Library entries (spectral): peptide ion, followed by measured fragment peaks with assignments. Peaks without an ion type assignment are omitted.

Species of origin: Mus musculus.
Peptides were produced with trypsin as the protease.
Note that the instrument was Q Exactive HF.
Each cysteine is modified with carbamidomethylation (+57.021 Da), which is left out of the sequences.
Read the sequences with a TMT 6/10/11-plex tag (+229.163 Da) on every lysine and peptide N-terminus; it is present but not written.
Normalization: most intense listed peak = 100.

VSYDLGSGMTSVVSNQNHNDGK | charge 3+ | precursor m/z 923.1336
104.0534(23) M immonium|110.0718(38) H immonium|187.1078(7) internal SV|230.1705(74) tag ion|252.1091(11) internal NH
301.2440(20) a1|329.2388(26) b1|366.1314(7) internal SYD|376.2762(13) y1|400.2170(12) y5++
416.2709(19) b2|433.2977(89) y2|548.3251(32) y3|579.3351(12) b3|645.3447(9) y4-NH3
662.3685(55) y4|694.3620(100) b4|799.4271(27) y5|807.4463(29) b5|864.4681(27) b6
896.4427(7) y6-NH3|913.4702(14) y6|951.5001(22) b7|990.5121(11) b8-H2O|1008.5220(68) b8
1024.5055(7) y7-NH3|1139.5620(20) b9|1225.5767(8) y9-NH3|1240.6112(8) b10|1242.6051(17) y9
1309.6344(17) b11-H2O|1327.6436(11) b11|1341.6667(7) y10
Match probability: 0.99